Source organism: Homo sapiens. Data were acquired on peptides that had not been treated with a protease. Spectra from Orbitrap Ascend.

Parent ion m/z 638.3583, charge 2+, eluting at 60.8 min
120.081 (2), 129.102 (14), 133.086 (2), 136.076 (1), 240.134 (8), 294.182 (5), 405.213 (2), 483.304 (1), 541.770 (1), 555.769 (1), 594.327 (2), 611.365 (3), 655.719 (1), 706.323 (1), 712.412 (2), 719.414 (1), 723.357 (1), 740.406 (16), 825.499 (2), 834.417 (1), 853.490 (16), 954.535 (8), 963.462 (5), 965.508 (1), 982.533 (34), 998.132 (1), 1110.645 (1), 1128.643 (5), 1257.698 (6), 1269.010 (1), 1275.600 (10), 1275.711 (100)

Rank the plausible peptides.
1. RLVNQEIEKF, 99%

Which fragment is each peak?
immonium F: 120.081
y2: 294.182
y3-H2O: 405.213
b4: 483.304
b5: 611.365
a6: 712.412
b6: 740.406
a7: 825.499
b7: 853.490
a8: 954.535
b8-NH3: 965.508
b8: 982.533
precursor: 1275.711